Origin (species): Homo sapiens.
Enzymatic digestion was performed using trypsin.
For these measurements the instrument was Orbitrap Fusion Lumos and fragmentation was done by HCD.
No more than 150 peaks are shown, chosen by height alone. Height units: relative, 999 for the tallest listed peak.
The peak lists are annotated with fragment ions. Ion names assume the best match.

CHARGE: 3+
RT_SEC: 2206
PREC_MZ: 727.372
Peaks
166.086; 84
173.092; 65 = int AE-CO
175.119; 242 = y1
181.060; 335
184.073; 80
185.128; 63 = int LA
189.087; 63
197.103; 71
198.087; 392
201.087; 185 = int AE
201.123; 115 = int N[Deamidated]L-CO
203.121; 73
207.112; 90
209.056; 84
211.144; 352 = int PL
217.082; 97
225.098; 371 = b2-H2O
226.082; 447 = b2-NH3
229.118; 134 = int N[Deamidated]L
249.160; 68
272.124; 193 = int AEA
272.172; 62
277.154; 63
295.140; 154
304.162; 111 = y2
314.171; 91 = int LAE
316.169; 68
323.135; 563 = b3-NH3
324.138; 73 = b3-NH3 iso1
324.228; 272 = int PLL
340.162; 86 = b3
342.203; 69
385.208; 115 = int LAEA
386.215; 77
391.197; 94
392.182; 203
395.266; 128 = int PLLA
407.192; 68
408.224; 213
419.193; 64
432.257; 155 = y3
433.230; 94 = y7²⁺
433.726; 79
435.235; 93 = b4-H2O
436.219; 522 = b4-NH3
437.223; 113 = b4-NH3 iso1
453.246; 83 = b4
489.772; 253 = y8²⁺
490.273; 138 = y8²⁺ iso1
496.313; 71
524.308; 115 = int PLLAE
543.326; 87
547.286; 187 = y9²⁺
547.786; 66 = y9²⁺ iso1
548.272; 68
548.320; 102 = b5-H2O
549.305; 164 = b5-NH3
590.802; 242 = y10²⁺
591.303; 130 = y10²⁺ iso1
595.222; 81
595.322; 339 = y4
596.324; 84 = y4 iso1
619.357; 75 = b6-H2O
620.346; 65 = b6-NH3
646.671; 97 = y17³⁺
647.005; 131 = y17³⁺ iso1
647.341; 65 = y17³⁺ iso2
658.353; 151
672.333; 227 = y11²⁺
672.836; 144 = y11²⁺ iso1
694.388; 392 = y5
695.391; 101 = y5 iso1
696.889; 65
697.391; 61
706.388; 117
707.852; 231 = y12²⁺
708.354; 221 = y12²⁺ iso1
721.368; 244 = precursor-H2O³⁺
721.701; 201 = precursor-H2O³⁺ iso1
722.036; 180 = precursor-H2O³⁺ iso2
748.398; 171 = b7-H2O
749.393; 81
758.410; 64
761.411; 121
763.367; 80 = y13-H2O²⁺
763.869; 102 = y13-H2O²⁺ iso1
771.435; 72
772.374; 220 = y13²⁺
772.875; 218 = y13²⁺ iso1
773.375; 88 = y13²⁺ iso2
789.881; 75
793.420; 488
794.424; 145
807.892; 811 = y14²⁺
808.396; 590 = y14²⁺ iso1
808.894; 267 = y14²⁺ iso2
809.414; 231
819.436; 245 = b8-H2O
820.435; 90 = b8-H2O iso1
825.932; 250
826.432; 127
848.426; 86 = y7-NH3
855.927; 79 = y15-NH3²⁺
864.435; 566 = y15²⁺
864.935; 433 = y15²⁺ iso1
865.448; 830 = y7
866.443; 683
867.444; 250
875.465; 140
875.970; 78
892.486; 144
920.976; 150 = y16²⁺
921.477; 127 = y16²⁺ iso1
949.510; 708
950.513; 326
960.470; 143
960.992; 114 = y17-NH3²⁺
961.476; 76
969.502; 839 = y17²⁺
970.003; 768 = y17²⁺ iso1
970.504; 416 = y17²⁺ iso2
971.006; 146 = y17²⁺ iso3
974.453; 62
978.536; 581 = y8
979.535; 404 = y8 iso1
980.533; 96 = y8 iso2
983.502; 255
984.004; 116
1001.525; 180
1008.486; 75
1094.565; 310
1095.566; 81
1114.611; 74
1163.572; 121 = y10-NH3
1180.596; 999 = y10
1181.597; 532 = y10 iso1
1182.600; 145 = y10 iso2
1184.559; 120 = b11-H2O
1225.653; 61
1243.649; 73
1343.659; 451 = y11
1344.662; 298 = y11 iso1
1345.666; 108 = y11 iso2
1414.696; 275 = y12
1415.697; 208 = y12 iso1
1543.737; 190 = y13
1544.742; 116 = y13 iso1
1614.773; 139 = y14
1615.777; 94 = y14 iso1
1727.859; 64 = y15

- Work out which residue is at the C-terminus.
  Arginine, symbol R.

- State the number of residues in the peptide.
  A total of 19 residues.

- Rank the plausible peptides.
  QNPLLAEAYSN[Deamidated]LGNVYKER
ID confidence: 99%